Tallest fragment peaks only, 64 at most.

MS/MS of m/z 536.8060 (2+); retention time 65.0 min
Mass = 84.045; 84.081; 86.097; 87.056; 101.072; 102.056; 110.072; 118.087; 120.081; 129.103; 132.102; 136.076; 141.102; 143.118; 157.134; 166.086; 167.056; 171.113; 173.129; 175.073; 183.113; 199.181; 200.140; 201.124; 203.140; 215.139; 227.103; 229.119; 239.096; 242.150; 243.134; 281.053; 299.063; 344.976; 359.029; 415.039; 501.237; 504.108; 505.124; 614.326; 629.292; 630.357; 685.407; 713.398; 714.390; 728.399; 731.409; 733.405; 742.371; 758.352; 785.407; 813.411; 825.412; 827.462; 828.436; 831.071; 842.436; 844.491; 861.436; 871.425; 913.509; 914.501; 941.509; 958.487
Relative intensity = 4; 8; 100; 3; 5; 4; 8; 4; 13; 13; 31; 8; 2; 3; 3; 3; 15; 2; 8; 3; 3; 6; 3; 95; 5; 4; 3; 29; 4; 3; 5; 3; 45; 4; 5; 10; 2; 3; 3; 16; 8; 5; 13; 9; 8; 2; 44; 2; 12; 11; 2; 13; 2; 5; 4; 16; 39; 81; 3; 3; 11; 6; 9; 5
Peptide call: DIITRENVL
Est. probability: 99%
Chemical formula: C46H81N13O16
Monoisotopic mass: 1071.5924 Da
Intensity explained: 60%
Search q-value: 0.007
Protein: LisH domain-containing protein ARMC9 (ARMC9, Q7Z3E5)
Measured neutral mass: 1071.597 Da
Fragment annotation: 86.097 is imm(L/I) | 201.124 is a2 | 844.491 is y7 | 731.409 is y6 | 842.436 is b7 | 132.102 is y1 | 229.119 is b2 | 913.509 is a8 | 941.509 is b8 | 713.398 is y6-H2O | 714.390 is y6-NH3 | 827.462 is y7-NH3 | 630.357 is y5 | 84.045 is imm(E-H2O) | 215.139 is internal IT | 102.056 is imm(E) | 87.056 is imm(N) | 728.399 is b6 | 825.412 is b7-NH3

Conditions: This one is from Homo sapiens. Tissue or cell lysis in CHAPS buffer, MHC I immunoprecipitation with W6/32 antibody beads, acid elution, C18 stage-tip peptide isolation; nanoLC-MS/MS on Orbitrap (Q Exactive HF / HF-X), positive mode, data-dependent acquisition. Sample details: extract: MHC class I immunoprecipitated peptides. A protease was not used on the sample before the peptides were measured.